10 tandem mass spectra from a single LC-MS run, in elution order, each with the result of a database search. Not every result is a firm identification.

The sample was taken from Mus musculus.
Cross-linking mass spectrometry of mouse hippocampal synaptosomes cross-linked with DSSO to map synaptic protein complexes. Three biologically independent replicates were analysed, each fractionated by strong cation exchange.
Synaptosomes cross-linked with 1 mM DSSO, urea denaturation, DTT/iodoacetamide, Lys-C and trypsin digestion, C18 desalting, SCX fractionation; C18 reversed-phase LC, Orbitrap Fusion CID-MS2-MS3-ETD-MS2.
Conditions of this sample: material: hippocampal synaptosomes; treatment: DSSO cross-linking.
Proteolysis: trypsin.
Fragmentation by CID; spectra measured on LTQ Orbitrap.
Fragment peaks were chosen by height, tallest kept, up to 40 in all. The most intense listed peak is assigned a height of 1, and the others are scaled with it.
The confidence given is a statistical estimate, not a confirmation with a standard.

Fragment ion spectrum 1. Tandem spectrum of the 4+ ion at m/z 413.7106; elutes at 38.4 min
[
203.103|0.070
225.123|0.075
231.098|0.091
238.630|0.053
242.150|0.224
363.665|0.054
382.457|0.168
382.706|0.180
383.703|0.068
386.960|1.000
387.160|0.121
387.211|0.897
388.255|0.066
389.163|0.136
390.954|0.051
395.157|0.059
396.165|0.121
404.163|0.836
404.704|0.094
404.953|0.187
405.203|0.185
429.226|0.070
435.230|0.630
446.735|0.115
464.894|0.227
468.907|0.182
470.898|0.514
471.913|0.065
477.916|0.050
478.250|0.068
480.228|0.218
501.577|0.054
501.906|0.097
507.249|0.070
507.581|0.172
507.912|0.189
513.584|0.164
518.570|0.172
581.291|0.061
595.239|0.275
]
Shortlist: unassigned

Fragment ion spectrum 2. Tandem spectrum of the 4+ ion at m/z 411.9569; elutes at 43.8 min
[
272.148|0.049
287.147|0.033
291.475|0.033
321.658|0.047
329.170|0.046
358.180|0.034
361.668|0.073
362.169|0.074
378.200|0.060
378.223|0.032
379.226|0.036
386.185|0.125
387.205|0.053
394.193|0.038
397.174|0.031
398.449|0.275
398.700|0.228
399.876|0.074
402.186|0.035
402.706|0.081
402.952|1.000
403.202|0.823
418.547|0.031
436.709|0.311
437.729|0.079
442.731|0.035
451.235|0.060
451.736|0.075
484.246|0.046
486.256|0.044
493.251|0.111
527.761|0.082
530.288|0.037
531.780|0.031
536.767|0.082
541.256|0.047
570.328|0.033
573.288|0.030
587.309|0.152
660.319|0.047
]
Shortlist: {"KIDESSLTGESDHVK": 0.75}
Peak assignments: b5++ (287.147), y8+++ (291.475), b6-H2O++ (321.658), y9+++ (329.170), y10+++ (358.180), b7-H2O++ (378.200), y7++ (386.185), b7++ (387.205), y8++ (436.709), b8++ (437.729), y9-H2O++ (484.246), b4 (486.256), y9++ (493.251), y10-H2O++ (527.761), y10++ (536.767), b5 (573.288), b6 (660.319)

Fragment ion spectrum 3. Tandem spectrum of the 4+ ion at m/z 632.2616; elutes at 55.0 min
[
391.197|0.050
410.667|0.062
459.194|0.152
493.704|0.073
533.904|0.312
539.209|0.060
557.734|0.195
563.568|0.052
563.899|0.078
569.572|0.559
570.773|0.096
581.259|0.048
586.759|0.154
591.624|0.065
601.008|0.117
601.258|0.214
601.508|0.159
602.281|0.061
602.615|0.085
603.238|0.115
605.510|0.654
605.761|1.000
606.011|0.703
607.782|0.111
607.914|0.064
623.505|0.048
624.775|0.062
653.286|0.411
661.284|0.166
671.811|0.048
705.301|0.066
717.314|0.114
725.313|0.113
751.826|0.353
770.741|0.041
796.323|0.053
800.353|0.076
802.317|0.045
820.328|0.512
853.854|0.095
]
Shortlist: {"KFDGPC[Carbamidomethyl]DPC[Carbamidomethyl]QGSM[Dioxidation]SDLNHIC[Carbamidomethyl]R": 0.35}
Peak assignments: b3 (391.197), b7++ (410.667), b8++ (459.194), b9++ (539.209), y14+++ (569.572), b10++ (603.238), y15+++ (607.914), y11++ (661.284), b6 (705.301), y12++ (725.313), y13-H2O++ (796.323), b7-H2O (802.317), b7 (820.328), y14++ (853.854)

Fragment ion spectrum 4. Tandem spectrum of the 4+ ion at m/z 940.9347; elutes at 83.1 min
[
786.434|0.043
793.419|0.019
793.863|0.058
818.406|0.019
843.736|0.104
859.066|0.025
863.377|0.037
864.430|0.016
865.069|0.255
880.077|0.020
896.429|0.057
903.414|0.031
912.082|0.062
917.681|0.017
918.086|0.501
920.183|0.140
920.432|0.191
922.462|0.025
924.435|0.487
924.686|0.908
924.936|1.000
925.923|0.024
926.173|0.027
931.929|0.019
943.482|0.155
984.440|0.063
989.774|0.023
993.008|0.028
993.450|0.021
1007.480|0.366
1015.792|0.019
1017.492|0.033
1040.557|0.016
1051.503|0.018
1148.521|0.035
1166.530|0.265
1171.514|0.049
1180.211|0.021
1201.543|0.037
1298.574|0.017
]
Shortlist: {"RPLAPEEEEDAGC[Carbamidomethyl]RDLESLSPREDPEM[Oxidation]STALSR with an M+2 precursor": 0.85, "RPLAPEEEEDAGC[Carbamidomethyl]RDLESLSPREDP[Oxidation]EMSTALSR with an M+2 precursor": 0.05}
The peaks do not settle the modification site.
Peak assignments, taking the likeliest candidate: b7 (793.419), b15++ (863.377), y16-CH4SO++ (864.430), y23+++ (865.069), y16++ (896.429), y24+++ (903.414), b24+++ (918.086), b8 (922.462), precursor-CH4SO++++ (924.435), precursor-CH4SO++++ isotope (924.686), precursor-CH4SO++++ 2nd isotope (924.936), y9-CH4SO (943.482), b17++ (984.440), b26+++ (993.450), y9 (1007.480), y18++ (1017.492), b9 (1051.503), b10-H2O (1148.521), b10 (1166.530), y32+++ (1201.543)

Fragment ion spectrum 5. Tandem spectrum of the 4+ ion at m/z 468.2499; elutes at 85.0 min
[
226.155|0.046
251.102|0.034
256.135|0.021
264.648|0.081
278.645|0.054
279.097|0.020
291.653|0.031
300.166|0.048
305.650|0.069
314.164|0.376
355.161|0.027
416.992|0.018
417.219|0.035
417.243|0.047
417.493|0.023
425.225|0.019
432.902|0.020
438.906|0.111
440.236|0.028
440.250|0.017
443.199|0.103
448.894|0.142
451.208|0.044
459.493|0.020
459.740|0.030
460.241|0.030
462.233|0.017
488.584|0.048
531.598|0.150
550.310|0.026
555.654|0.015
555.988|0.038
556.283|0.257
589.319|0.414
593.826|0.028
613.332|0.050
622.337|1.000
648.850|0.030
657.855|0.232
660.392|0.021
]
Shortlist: {"RN[Deamidated]GNIAGSPLHSYELLK": 0.70, "RNGN[Deamidated]IAGSPLHSYELLK": 0.10}
The peaks do not settle the modification site.
Peak assignments, taking the likeliest candidate: internal SY (251.102), b5++ (278.645), b6-NH3++ (305.650), b6++ (314.164), y12+++ (438.906), b4 (443.199), y9++ (550.310), b5 (556.283), y10++ (593.826), y11-H2O++ (613.332), y11++ (622.337), y12-H2O++ (648.850), y12++ (657.855)

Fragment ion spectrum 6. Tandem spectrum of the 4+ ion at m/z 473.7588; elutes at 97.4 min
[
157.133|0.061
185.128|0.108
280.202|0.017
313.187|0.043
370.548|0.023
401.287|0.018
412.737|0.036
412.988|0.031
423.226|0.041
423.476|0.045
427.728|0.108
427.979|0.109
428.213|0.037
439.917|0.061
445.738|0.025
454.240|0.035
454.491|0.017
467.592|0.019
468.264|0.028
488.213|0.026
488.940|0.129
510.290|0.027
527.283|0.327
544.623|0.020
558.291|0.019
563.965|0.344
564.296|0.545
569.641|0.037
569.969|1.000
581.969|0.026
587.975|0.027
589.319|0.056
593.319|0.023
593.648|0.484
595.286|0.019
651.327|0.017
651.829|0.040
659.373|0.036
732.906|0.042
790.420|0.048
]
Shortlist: {"IAQN[Deamidated]FGLQHLSSGHLLR": 0.90}
Peak assignments: a2 (157.133), b2 (185.128), b3 (313.187), y3 (401.287), y15++++ (427.728), y15++++ isotope (427.979), b4 (428.213), y12+++ (439.917), y13+++ (488.940), y9++ (510.290), y14+++ (527.283), y15+++ (569.969), y16+++ (593.648), y12++ (659.373), y13++ (732.906), y14++ (790.420)

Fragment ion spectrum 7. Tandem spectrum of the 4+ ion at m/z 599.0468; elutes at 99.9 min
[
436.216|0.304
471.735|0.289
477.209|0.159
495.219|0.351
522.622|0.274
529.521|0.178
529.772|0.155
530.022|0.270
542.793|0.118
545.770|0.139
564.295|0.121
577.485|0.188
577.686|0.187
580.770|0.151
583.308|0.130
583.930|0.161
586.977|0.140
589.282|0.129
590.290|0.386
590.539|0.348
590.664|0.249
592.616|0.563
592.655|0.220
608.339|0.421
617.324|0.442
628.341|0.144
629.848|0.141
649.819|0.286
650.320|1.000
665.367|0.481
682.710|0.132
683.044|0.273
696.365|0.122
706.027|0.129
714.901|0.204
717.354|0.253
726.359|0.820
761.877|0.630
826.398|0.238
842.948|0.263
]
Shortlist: {"QRTELNEAW[Dioxidation]DTLQGLTSDRK": 0.40}
Peak assignments: b7++ (436.216), b8++ (471.735), b9++ (580.770), y15+++ (589.282), y11++ (617.324), b5 (628.341), y12-H2O++ (717.354), y12++ (726.359), y13++ (761.877), y14++ (826.398)

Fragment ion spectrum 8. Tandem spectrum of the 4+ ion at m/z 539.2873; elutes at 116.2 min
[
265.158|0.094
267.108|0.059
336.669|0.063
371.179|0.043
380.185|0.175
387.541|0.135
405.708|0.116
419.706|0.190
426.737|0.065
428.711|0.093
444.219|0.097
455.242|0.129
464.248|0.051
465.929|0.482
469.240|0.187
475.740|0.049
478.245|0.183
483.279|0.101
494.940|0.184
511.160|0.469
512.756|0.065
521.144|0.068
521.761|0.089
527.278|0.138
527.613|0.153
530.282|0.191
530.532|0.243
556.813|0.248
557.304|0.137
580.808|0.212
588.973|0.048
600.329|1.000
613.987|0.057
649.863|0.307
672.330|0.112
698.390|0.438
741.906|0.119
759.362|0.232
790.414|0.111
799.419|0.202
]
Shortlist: {"SREAIDSPVSFLALHN[Deamidated]QIR": 0.55, "SREAIDSPVSFLALHNQ[Deamidated]IR": 0.35}
The peaks do not settle the modification site.
Peak assignments, taking the likeliest candidate: b6++ (336.669), b7-H2O++ (371.179), b7++ (380.185), b8-H2O++ (419.706), y7++ (426.737), b8++ (428.711), b4 (444.219), y12+++ (465.929), b9-H2O++ (469.240), b9++ (478.245), y8++ (483.279), y13+++ (494.940), b10-H2O++ (512.756), b10++ (521.761), y9++ (556.813), b5 (557.304), y10++ (600.329), y11++ (649.863), b6 (672.330), y12++ (698.390), y13++ (741.906), b7 (759.362), y14-H2O++ (790.414), y14++ (799.419)

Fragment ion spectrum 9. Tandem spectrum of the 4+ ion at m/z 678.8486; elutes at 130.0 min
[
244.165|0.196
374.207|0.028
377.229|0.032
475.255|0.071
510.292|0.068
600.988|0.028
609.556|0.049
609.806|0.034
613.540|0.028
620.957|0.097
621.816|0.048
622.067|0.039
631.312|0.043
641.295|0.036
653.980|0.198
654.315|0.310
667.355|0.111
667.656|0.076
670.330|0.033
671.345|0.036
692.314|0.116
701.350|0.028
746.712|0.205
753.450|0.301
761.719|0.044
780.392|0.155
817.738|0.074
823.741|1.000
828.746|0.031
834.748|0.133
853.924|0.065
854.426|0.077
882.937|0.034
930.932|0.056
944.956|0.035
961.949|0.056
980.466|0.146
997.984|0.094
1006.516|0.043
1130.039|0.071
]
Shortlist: {"PLYTPEPDTC[Carbamidomethyl]HELLGHVPLLADPK": 0.90}
Peak assignments: y2 (244.165), b3 (374.207), y7++ (377.229), b4 (475.255), internal PLLAD (510.292), b16+++ (620.957), b17+++ (653.980), b17+++ isotope (654.315), y18+++ (671.345), b6 (701.350), y20+++ (746.712), y7 (753.450), b20+++ (761.719), y21+++ (780.392), b22+++ (823.741), y22+++ (834.748), b16++ (930.932), b17++ (980.466), y18++ (1006.516)

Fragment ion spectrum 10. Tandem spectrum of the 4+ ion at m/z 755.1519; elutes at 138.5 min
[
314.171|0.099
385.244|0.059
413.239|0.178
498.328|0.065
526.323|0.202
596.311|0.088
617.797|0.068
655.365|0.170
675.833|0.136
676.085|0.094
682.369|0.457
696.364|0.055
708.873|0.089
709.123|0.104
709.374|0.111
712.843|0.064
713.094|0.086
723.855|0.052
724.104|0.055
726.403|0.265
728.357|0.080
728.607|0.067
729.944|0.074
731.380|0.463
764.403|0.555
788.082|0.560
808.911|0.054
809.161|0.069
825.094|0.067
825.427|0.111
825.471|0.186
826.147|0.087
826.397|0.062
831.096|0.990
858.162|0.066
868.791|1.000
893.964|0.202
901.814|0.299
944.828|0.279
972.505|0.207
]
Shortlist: {"LAEVLEAVM[Oxidation]PHLDQTPSPLVSSVFHRK with an M+1 precursor": 0.75}
Peak assignments: b3 (314.171), a4 (385.244), b4 (413.239), a5 (498.328), b5 (526.323), b6 (655.365), y18+++ (682.369), y25++++ (708.873), y25++++ isotope (709.123), y25++++ 2nd isotope (709.374), b7 (726.403), y19+++ (731.380), y20+++ (764.403), y21+++ (788.082), b8 (825.471), y22+++ (831.096), y23+++ (868.791), y24+++ (901.814), y25+++ (944.828), b9 (972.505)